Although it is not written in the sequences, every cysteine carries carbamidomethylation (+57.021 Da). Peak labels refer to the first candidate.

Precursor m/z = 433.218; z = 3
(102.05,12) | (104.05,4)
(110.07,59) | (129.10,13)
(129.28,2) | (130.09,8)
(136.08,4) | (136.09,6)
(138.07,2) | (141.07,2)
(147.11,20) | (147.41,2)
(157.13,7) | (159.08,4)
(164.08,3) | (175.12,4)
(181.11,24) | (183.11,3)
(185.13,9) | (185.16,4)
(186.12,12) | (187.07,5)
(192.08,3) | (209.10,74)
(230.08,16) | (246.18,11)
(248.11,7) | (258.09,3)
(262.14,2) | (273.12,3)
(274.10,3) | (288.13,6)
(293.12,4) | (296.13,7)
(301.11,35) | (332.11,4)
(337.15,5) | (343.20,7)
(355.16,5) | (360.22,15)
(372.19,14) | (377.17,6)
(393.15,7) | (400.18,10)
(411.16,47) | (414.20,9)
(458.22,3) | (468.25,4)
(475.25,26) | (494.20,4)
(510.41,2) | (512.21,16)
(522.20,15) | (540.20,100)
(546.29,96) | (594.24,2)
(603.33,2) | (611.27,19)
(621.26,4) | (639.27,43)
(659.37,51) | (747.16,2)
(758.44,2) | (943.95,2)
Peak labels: [(102.05, "immonium E"), (110.07, "immonium H"), (129.10, "y1-18"), (130.09, "y1-17"), (141.07, "AS-18 internal"), (147.11, "y1"), (157.13, "IA-28 internal"), (159.08, "AS internal"), (181.11, "a2"), (185.13, "IA internal"), (187.07, "AD internal"), (209.10, "b2"), (230.08, "DN internal"), (246.18, "y2"), (274.10, "ASD internal"), (296.13, "b3"), (301.11, "ADN internal"), (332.11, "SDE internal"), (343.20, "y3-17"), (360.22, "y3"), (393.15, "b4-18"), (400.18, "ADNV internal"), (411.16, "b4"), (414.20, "IADN internal"), (458.22, "y4-17"), (475.25, "y4"), (512.21, "a5"), (522.20, "b5-18"), (540.20, "b5"), (546.29, "y5"), (611.27, "a6"), (621.26, "b6-18"), (639.27, "b6"), (659.37, "y6"), (758.44, "y7")]
Call: HASDEVIADNVK
How sure: 0.99
Modifications: none | Formula: C54H88N16O21 | Backbone bonds with an ion: 10 of 11 | Precursor neutral mass: 1296.632 Da

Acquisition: The digestion used trypsin. Instrument used: Q Exactive. Fragment peaks have been charge-reduced to 1+ wherever their charge could be determined.